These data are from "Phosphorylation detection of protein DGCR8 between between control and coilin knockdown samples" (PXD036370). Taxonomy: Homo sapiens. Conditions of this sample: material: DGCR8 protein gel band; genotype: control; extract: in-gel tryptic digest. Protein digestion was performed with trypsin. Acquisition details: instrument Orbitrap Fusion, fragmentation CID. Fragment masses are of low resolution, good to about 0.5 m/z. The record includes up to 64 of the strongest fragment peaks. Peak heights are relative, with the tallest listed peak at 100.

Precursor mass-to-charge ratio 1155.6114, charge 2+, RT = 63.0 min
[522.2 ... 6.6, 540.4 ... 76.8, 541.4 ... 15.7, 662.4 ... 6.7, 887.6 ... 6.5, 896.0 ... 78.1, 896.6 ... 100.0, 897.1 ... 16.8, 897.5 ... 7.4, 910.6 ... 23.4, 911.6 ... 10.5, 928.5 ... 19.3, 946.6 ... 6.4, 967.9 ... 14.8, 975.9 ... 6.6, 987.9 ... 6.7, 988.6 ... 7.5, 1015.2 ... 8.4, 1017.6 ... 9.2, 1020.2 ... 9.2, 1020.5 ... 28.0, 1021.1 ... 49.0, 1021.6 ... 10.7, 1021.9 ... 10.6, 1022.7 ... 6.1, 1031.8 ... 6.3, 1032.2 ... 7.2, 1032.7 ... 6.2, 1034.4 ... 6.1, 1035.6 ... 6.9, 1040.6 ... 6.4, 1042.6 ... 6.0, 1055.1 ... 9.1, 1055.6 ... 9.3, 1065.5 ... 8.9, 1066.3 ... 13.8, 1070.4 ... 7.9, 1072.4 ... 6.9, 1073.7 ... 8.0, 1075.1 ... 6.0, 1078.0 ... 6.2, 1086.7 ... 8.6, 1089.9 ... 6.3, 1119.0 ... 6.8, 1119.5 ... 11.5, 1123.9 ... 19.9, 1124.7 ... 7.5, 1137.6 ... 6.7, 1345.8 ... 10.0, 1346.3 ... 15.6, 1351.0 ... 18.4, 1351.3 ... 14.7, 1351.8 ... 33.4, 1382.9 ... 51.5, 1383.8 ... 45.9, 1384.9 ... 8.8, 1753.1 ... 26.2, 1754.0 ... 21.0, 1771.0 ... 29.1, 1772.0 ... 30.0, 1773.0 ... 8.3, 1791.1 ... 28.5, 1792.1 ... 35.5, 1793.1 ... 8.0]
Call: M[+15.9949]TLGTPPTLPNFNALSVPPAGAK (90%)
Formula: C104H168N26O31S
Mass error: -0.3 ppm
Backbone bonds with an ion: 5 of 22
From protein: SCY1-like protein 2 (SCYL2, Q6P3W7)
Position in protein: 806-828
Protein's organism: Homo sapiens
Measured neutral mass: 2309.208 Da
Order not fixed by the main ion series: M1-T2, L3-G4, P6-L9, P10-V17, P18-K23
Ion assignments:
896.0,y18^2+
540.4,y6
1382.9,y14
1383.8,y14 isotope
1792.1,y18 isotope
1772.0,b17 isotope
1771.0,b17
1791.1,y18
1753.1,b17-18
910.6,y10 or b9-18
928.5,b9
541.4,y6 isotope
946.6,y19^2+
1031.8,y21^2+